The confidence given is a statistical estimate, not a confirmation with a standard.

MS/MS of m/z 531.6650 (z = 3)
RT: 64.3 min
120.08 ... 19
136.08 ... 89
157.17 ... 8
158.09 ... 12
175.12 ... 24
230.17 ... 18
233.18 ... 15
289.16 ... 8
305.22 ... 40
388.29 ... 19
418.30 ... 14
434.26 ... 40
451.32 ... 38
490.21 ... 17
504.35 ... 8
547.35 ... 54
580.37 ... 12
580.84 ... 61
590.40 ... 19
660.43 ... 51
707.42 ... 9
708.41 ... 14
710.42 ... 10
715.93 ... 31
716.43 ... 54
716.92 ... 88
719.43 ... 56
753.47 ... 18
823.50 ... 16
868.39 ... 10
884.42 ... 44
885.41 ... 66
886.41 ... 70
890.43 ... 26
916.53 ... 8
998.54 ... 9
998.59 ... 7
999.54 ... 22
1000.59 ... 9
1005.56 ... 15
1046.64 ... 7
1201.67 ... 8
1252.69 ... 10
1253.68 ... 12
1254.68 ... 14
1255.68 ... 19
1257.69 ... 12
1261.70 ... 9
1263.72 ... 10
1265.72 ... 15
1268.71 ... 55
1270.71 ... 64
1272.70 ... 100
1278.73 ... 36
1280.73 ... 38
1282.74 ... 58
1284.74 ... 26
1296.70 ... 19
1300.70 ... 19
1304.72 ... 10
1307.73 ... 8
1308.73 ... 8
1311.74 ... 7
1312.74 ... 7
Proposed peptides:
1) [TMTpro]-EILYYRK[TMTpro] 0.95
PTMs: a TMTpro tag on the N-terminus and a TMTpro tag on K7 | Theoretical neutral mass: 1591.9583 Da | Error: +9.3 ppm | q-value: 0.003 | Measured neutral mass: 1591.973 Da
Peak annotations: Imm-Y at 136.08, intact tag at 305.22, b1+ at 434.26, y1+ at 451.32, b2+ at 547.35, y6++ at 580.37, y2-NH3+ at 590.40, b3+ at 660.43, y3-NH3+ at 753.47, b4+ at 823.50, y4-NH3+ at 916.53, y5+ at 1046.64

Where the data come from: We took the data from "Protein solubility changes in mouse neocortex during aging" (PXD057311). In terms of species, the sample is from Mus musculus. Recorded for this sample: run type: fraction series; material: neocortex; fraction: basic pH fraction 20. Proteins were cut into peptides with trypsin. Measured on Orbitrap Exploris 480 (HCD).